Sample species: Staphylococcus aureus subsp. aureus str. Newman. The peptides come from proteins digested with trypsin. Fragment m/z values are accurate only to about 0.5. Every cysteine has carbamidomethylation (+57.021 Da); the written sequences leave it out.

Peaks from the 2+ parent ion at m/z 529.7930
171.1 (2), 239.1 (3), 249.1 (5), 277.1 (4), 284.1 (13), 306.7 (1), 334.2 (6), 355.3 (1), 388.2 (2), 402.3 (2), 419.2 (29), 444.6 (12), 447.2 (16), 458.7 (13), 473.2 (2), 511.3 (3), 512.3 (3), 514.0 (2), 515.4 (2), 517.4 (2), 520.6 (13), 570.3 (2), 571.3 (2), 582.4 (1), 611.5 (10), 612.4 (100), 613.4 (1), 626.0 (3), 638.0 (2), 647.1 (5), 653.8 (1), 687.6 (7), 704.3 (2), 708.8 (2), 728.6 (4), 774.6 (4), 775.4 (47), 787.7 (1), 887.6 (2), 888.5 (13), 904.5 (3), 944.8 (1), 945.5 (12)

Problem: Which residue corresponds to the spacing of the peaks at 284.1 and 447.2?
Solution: They sit 163.1 apart, and that matches tyrosine (Y) (residue mass 163.1).

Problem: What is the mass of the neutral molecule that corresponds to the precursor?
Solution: (m/z − 1.00728) × 2 = 1057.571 Da.

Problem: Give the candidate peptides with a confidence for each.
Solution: LGLYPCSIK(+8.01), probability 99%

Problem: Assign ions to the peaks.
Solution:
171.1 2 b2
239.1 3 ?
249.1 5 ?
277.1 4 ?
284.1 13 b3
306.7 1 ?
334.2 6 ?
355.3 1 y3
388.2 2 y6^2
402.3 2 ?
419.2 29 a4
444.6 12 y7^2
447.2 16 b4
458.7 13 ?
473.2 2 ?
511.3 3 ?
512.3 3 ?
514.0 2 ?
515.4 2 ?
517.4 2 ?
520.6 13 p-H2O^2
570.3 2 ?
571.3 2 ?
582.4 1 ?
611.5 10 ?
612.4 100 y5
613.4 1 y5 M+1
626.0 3 ?
638.0 2 ?
647.1 5 ?
653.8 1 ?
687.6 7 ?
704.3 2 ?
708.8 2 ?
728.6 4 ?
774.6 4 ?
775.4 47 y6
787.7 1 ?
887.6 2 ?
888.5 13 y7
904.5 3 b8
944.8 1 ?
945.5 12 y8